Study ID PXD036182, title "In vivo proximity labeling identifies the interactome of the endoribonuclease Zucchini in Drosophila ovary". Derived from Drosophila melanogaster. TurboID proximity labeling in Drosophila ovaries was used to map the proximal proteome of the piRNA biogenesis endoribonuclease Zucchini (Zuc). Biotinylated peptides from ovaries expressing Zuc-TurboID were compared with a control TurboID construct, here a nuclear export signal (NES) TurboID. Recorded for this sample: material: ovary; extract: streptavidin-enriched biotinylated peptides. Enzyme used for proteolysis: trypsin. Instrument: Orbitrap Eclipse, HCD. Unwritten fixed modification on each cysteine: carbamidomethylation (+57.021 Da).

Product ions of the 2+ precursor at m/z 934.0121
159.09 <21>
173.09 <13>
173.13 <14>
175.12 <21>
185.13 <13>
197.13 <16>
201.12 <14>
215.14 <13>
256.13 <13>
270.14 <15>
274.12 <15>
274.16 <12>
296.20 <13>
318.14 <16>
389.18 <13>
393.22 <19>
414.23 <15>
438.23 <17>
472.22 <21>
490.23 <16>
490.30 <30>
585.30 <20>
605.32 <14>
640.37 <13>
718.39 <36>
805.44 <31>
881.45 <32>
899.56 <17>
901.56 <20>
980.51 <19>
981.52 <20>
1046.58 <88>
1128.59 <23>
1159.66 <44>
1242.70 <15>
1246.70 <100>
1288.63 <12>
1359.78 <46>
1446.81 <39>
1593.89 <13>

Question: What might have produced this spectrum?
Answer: {"TATFSISILQSLDTTLR": "99%"}

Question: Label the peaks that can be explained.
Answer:
175.12 → y1
490.30 → y4
605.32 → y5
805.44 → y7
1046.58 → y9
1159.66 → y10
1246.70 → y11
1359.78 → y12
1446.81 → y13
1593.89 → y14
173.09 → b2
256.13 → b3-H2O
490.23 → b5-H2O
173.13 → int. SI-CO
197.13 → int. TL-H2O
201.12 → int. SI
215.14 → int. TL

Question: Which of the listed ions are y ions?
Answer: y1, y4, y5, y7, y9, y10, y11, y12, y13 and y14.

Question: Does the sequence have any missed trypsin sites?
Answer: The peptide contains none.

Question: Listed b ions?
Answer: b2.

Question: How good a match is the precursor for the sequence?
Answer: The error is -0.1 ppm, given a calculated m/z of 934.0122.